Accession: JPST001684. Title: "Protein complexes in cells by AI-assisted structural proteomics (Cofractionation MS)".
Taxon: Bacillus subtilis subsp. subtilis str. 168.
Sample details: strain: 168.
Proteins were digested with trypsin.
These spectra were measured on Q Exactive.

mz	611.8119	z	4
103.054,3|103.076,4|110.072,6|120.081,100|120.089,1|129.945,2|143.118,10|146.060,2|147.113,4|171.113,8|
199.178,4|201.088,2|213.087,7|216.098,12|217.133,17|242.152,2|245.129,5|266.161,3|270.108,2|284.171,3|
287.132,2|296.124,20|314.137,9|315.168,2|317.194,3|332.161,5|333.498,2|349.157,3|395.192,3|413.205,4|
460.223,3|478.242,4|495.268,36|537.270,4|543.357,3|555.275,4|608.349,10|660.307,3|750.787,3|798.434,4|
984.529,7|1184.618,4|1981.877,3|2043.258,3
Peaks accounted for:
- y1 +K, 147.11
- y2 +H, 284.17
- y4 +PN, 495.27
- y5 +L, 608.35
- y6 +W(kyn), 798.43
- y8 +SV, 984.53
- y10 +AE, 1184.62
- b2 +VA, 171.11
- b3 +A, 242.15
- b6 +PDT, 555.28
- y2-H2O, 266.16
- y4-NH3, 478.24
- b6-H2O, 537.27
- a2, 143.12
- int. AE, 201.09
- int. PD, 213.09
- int. SQ, 216.10
- int. FP-CO, 217.13
- int. FP, 245.13
- int. PDT-H2O, 296.12
- int. PDT, 314.14
- int. PFS, 332.16
- int. PDTV, 413.21
- int. PFSQ, 460.22
- imm. H, 110.07
- imm. F, 120.08
Call: VAAPDTVFPFSQAESVW(kyn)LPNHK
Chance of being right: 40%
Runners-up: other 60%
Observed mass: 2443.218 Da